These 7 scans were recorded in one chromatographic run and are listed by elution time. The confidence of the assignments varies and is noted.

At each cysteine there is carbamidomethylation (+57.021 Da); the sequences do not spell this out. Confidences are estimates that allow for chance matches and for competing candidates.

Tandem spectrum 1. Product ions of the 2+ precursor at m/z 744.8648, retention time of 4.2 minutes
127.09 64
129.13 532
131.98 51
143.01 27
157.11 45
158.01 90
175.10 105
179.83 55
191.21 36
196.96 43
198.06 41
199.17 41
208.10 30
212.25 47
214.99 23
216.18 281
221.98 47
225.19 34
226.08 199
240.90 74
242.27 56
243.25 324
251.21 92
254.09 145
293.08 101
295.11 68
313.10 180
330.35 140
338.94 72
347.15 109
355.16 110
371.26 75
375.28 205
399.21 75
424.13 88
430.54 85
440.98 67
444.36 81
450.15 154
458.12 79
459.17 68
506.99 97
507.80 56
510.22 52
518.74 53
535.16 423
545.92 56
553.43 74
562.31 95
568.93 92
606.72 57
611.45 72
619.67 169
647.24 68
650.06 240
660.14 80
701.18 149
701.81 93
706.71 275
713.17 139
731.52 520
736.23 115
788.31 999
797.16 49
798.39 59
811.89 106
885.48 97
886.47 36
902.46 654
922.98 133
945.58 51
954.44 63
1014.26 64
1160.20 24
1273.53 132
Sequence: SKNQENGPVCSLR, probability 99%
Modifications: only the fixed ones; Bond coverage: 9 of 12; Measured neutral mass: 1487.715 Da
Identified fragments: y1-H2O 157.11, y1-NH3 158.01, y1 175.10, b2 216.18, b3-NH3 313.10, b3 330.35, y3 375.28, b4 458.12, y4 535.16, b6 701.18, y6 731.52, y7 788.31, y8-NH3 885.48, y8-NH3 13C 886.47, y8 902.46, b9 954.44, y11 1273.53

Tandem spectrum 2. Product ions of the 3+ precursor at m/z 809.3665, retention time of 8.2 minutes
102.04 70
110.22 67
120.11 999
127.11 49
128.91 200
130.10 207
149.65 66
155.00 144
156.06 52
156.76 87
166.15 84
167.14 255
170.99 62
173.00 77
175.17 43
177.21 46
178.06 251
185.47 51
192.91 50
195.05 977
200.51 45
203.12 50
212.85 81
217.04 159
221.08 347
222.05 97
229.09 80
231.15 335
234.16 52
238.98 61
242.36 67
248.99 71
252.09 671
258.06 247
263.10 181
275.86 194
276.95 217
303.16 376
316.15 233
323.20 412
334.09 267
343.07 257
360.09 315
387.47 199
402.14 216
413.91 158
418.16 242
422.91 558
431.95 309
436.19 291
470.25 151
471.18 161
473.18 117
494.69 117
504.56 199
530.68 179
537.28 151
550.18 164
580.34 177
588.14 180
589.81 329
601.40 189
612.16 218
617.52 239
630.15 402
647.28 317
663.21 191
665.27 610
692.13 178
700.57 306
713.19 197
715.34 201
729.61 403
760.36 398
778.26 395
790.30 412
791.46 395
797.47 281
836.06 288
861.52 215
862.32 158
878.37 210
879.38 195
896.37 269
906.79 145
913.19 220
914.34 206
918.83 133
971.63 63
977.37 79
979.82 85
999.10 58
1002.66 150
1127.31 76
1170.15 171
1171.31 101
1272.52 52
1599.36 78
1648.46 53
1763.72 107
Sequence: GHGAINDLTFTEEVDM(+15.99)KEM(+15.99)EK, probability 99%
Modifications: oxidation on M16 and oxidation on M19; Bond coverage: 10 of 20; Measured neutral mass: 2425.078 Da
Identified fragments: immonium H 110.22, immonium F 120.11, y1-NH3 130.10, a2 167.14, b2 195.05, b3-H2O 234.16, b3 252.09, y2-H2O 258.06, b6²⁺ 275.86, b4 323.20, b5-H2O 418.16, b5 436.19, b6 550.18, y14³⁺ 588.14, b7-H2O 647.28, b7 665.27, y11²⁺ 700.57, b8-H2O 760.36, b8 778.26, y20³⁺ 790.30, b18²⁺ 1002.66

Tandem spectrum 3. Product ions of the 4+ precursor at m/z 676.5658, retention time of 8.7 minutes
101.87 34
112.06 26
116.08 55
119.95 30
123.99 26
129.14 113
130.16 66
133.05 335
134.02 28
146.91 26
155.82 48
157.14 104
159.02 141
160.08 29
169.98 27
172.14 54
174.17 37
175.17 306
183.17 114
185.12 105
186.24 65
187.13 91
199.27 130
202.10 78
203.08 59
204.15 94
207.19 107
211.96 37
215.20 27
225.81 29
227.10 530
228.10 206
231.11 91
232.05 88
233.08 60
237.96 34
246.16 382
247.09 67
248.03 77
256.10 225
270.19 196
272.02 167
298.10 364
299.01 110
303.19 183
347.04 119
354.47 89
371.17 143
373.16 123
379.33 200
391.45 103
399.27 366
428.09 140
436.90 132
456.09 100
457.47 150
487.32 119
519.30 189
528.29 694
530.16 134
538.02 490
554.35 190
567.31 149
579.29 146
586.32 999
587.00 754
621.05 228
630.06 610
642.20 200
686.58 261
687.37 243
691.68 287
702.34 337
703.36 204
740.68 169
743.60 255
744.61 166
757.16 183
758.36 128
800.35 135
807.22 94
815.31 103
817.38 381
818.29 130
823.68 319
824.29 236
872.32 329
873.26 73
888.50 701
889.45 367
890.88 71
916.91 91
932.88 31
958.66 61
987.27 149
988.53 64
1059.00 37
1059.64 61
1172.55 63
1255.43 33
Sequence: RLEENDDDACLNSPWADNTALKR, probability 99%
Modifications: only the fixed ones; Bond coverage: 18 of 22; Measured neutral mass: 2702.234 Da
Identified fragments: a1 129.14, y1-H2O 157.14, immonium W 159.02, y1 175.17, b2 270.19, y2 303.19, a3 371.17, b6²⁺ 379.33, b3 399.27, b7²⁺ 436.90, y4 487.32, b4 528.29, y9²⁺ 538.02, y10²⁺ 586.32, y11²⁺ 630.06, b5 642.20, y6 702.34, y13²⁺ 743.60, b14²⁺ 815.31, y7 817.38, y7 13C 818.29, y14²⁺ 823.68, b7 872.32, b7 13C 873.26, y8 888.50, y8 13C 889.45, y16²⁺ 916.91, b8 987.27

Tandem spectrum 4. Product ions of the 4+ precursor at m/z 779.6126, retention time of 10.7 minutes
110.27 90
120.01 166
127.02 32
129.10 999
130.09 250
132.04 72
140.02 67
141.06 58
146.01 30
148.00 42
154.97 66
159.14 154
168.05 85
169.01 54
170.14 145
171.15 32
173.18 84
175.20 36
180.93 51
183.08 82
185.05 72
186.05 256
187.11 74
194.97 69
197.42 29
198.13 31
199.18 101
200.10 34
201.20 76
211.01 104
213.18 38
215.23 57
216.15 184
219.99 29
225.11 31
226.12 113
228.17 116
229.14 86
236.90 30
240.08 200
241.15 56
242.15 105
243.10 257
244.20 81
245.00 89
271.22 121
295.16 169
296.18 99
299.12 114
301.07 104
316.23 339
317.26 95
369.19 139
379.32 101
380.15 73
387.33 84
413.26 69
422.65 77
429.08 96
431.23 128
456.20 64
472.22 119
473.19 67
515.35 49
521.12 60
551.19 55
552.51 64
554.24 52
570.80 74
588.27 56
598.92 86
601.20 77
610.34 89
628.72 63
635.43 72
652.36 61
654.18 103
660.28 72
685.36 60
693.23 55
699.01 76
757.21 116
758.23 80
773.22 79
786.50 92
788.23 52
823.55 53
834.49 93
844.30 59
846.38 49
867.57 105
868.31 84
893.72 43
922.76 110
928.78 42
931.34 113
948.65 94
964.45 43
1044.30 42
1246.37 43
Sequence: WEIIAEDETKEAENQGLDISSPGM(+15.99)SGHR, probability 99%
Modifications: oxidation on M24; Bond coverage: 11 of 27; Measured neutral mass: 3114.421 Da
Identified fragments: immonium H 110.27, immonium W 159.14, y1 175.20, y2-NH3 295.16, b2 316.23, y3 369.19, y7²⁺ 379.32, b3 429.08, y4 456.20, y6 660.28, y7 757.21, y15²⁺ 786.50, y8 844.30, b16²⁺ 922.76, y9 931.34

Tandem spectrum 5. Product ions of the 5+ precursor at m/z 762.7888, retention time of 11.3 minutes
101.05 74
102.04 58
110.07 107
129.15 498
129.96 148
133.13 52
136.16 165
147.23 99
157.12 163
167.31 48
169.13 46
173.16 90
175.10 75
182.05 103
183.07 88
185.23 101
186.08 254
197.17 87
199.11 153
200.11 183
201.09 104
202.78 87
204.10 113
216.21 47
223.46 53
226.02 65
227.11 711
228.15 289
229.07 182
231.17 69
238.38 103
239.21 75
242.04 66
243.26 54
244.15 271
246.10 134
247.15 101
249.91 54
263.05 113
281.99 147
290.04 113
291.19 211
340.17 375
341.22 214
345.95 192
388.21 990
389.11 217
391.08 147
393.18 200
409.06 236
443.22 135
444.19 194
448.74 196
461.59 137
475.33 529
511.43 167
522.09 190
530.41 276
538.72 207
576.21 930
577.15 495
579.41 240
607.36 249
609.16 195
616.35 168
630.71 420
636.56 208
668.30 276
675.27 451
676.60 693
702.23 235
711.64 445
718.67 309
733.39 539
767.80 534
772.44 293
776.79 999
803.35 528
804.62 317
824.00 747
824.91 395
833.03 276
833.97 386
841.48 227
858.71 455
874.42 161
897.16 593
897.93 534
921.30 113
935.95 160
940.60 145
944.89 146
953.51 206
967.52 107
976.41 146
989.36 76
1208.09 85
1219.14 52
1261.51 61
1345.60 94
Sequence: RAPSVANVGSHCDLSLKIPEISIQDM(+15.99)TAQVTSPSGK, probability 99%
Modifications: oxidation on M26; Bond coverage: 12 of 35; Measured neutral mass: 3808.908 Da
Identified fragments: immonium H 110.07, a1 or y1-H2O 129.15, y2-H2O 186.08, a2 200.11, y2 204.10, y3 291.19, y4 388.21, y4 13C 389.11, y5 475.33, b11²⁺ 538.72, y6 576.21, a7 or b19³⁺ 668.30, y7 675.27, b13²⁺ 676.60, b20³⁺ 711.64, y8 803.35, b16²⁺ 833.03, b24³⁺ or y24³⁺ 858.71, y9 874.42, b17²⁺ or b25³⁺ 897.16

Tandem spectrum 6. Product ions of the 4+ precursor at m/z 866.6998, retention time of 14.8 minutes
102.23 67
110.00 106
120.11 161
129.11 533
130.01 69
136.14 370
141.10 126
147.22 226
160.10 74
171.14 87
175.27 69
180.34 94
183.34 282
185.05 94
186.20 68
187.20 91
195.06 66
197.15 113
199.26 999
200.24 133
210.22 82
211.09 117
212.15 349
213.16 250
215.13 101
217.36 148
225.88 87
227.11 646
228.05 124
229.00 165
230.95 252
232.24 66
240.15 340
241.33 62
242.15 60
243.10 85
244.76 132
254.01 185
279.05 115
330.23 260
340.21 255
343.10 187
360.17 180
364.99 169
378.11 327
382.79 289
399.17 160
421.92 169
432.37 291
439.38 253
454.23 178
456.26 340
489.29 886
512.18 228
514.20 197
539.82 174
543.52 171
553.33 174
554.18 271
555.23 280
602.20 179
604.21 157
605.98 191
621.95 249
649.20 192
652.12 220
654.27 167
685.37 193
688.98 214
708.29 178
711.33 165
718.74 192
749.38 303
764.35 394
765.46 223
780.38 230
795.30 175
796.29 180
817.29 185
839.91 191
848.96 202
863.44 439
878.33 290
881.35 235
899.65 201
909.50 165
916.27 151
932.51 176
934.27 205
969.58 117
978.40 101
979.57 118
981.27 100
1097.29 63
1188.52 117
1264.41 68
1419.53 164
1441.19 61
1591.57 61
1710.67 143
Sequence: ILPNKVDPLVSLM(+15.99)MVEKVPDSTYEM(+15.99)IGGLDK, probability 65%; alternatively ILPNKVDPLVSLMM(+15.99)VEKVPDSTYEM(+15.99)IGGLDK, probability 25%
The fragments leave the site open.
Measured neutral mass: 3462.770 Da
Identified fragments under the best match: y1-H2O 129.11, immonium Y 136.14, y1 147.22, a2 199.26, b2 227.11, y4 432.37, b8²⁺ 439.38, y5 489.29, y6 602.20, y7 749.38, b7 780.38, y23³⁺ 863.44, y8 878.33, y16²⁺ 899.65, y21²⁺ 1188.52

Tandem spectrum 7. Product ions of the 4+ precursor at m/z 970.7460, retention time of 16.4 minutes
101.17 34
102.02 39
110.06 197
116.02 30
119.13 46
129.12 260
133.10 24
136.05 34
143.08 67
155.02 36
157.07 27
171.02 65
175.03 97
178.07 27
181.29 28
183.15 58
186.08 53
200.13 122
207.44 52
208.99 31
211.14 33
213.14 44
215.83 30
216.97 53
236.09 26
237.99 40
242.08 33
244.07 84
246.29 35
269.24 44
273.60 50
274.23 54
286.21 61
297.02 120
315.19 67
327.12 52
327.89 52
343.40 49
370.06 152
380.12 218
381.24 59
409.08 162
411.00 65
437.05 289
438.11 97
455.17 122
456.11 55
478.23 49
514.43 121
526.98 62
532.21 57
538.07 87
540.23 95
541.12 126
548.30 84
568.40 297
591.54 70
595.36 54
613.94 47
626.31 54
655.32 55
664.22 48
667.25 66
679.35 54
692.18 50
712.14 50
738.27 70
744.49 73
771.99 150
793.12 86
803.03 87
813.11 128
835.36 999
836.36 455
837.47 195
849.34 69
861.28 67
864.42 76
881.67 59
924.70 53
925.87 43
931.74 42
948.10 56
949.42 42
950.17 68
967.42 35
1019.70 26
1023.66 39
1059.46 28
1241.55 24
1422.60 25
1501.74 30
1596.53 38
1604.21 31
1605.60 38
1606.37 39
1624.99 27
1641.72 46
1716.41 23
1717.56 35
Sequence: (-17.03)-QANTGLFNLRQIVLAKVDQALHTQTDADPAEEYAR, probability 99%
Modifications: cyclisation to pyroglutamate on the N-terminus; Bond coverage: 9 of 34; Measured neutral mass: 3878.955 Da
Identified fragments: immonium H 110.06, immonium Y 136.05, a2 155.02, y1-H2O 157.07, y1 175.03, b2 183.15, b3 297.02, a4 or y6²⁺ 370.06, b4-H2O 380.12, b4-H2O 13C 381.24, y3 409.08, b5-H2O 437.05, b5 455.17, y4 538.07, a6 540.23, y5 667.25, y6 738.27, y7 835.36, y7 13C 836.36

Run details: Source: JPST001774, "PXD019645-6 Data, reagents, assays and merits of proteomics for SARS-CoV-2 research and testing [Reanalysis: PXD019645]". The data also support Vero E6 genome annotation and spectral libraries for DIA and PRM assays of viral proteins. Proteins were subjected to digestion with trypsin. Note that the instrument was Orbitrap Fusion Lumos. The fragment scans are low resolution (about ±0.5 m/z).